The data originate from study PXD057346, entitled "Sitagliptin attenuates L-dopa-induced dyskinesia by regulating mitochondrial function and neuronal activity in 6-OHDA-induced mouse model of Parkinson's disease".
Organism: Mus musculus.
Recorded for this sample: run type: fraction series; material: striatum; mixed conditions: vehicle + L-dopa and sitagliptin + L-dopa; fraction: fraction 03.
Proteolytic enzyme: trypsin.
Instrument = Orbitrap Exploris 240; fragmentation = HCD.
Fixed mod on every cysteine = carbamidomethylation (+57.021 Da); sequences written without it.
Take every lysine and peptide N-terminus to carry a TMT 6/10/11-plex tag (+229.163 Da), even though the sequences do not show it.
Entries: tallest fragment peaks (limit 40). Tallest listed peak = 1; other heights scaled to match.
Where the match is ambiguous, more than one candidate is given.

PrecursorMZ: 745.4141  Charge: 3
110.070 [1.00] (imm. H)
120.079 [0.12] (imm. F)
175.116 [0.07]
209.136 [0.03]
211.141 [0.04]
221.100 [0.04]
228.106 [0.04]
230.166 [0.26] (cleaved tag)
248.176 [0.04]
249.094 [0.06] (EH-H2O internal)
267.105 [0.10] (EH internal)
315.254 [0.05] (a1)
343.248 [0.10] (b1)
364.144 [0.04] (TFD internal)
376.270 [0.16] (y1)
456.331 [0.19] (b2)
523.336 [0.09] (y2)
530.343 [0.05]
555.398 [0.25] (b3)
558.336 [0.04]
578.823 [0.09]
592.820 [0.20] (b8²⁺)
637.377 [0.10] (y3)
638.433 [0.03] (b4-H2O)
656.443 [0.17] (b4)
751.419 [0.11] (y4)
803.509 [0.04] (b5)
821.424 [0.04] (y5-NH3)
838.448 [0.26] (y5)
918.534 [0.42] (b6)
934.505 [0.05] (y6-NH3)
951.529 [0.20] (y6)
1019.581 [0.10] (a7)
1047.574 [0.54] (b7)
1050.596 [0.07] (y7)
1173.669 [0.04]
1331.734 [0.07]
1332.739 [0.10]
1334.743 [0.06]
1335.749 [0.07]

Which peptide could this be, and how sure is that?
LIVTFDEHVISNNFK
Estimated confidence: 0.99

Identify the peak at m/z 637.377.
Peak at m/z 637.377, assigned y3: the last 3 residues (NFK), charge 1+.